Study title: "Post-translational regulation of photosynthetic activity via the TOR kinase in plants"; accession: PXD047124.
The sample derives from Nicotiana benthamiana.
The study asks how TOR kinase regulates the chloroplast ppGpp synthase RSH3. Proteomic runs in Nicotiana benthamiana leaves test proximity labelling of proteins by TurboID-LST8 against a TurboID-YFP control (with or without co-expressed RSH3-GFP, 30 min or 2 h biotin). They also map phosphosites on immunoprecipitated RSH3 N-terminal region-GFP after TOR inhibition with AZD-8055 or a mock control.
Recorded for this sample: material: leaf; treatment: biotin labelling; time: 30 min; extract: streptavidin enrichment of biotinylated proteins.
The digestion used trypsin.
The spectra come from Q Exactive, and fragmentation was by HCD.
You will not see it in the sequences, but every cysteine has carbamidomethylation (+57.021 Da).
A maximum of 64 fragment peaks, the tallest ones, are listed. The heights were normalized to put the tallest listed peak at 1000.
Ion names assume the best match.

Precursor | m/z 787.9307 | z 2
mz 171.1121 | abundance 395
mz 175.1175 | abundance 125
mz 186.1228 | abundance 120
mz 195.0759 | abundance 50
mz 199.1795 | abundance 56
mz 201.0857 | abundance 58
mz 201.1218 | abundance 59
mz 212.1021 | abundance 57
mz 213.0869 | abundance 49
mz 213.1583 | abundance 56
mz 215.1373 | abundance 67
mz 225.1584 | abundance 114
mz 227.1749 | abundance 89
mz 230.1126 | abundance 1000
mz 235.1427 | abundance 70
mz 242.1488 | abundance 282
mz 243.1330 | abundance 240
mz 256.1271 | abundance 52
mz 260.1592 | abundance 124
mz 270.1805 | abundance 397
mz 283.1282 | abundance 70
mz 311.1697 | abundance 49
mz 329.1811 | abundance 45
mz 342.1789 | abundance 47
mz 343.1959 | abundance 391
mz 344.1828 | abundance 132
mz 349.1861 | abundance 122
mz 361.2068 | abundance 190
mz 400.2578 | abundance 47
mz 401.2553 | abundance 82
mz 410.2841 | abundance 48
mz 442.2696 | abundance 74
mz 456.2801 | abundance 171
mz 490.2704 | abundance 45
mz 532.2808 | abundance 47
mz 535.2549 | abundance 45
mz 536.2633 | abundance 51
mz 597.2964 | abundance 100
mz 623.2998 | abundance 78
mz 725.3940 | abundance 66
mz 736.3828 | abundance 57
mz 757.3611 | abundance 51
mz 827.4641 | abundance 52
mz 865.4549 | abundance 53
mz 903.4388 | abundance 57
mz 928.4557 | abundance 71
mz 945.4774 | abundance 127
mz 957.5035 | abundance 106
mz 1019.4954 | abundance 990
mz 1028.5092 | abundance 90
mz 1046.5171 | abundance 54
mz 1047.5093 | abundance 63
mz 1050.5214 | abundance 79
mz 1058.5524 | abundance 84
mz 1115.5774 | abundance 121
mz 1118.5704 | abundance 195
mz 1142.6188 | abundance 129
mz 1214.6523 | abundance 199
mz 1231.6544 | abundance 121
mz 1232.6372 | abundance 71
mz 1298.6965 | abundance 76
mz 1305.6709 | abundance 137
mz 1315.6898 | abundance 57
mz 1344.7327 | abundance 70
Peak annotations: 171.1121 (b2), 242.1488 (y2-H2O), 243.1330 (y2-NH3), 260.1592 (y2), 270.1805 (b3), 311.1697 (int. VTQ-H2O), 329.1811 (int. VTQ), 343.1959 (y3-H2O), 344.1828 (y3-NH3), 349.1861 (int. YGK), 361.2068 (y3), 442.2696 (y4-H2O), 490.2704 (b5), 597.2964 (int. PTNQGV), 957.5035 (y9), 1058.5524 (b10), 1115.5774 (b11), 1142.6188 (y11), 1214.6523 (b12), 1305.6709 (y12), 1315.6898 (b13)
Sequence: GIVYGKPTNQGVTQL - almost certain, 99%
Formula: C70H115N19O22
Monoisotopic mass: 1573.8464 Da
Precursor mass error: +0.3 ppm
Matched intensity: 40%
Cleavages seen: 9 of 14
Peptide ends: one end was not made by the enzyme
Order not shown by the fragments: G1-I2, P7-Q10, Q14-L15